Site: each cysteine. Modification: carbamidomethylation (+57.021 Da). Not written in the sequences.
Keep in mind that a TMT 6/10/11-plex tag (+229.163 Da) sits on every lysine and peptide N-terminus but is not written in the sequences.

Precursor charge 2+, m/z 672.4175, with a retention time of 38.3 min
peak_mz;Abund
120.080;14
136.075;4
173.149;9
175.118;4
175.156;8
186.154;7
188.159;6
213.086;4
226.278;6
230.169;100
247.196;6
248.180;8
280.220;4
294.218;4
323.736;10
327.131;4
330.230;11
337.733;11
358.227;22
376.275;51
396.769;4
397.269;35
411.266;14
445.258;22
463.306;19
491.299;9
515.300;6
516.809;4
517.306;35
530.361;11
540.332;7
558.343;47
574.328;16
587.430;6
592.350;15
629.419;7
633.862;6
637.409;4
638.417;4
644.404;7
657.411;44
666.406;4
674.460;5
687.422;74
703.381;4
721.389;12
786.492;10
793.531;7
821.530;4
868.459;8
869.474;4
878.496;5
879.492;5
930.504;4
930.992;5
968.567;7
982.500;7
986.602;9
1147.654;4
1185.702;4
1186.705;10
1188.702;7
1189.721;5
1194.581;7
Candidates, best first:
1. QSLVPVDK, 0.99
Modified residues: only the fixed ones | Molecular formula: C55[13C]8H108N12[15N]2O17 | Theoretical neutral mass: 1342.8226 Da | Precursor error: -1.6 ppm | Explained intensity: 51% | Bond coverage: 6 of 7 | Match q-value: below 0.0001 | From protein: FAST kinase domain-containing protein 2, mitochondrial (FASTKD2, Q9NYY8) | Species: Homo sapiens | Residues whose order the peaks leave open: P5-V6
Peak labels: cleaved tag = 230.169; a(1) = 330.230; b(1) = 358.227; y(1) = 376.275; b(2) = 445.258; y(2) = 491.299; b(3)-H2O = 540.332; b(3) = 558.343; a(4) = 629.419; b(4) = 657.411; y(4) = 687.422; y(5) = 786.492; b(7) = 968.567; y(7) = 986.602

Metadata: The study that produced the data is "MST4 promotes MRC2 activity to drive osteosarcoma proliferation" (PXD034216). Organism: Homo sapiens. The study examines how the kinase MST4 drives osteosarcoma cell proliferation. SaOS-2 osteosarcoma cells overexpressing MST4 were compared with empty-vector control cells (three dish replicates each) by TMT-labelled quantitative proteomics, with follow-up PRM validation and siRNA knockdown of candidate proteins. Protein digestion was performed with trypsin. Fragmentation: HCD; instrument: Orbitrap Fusion.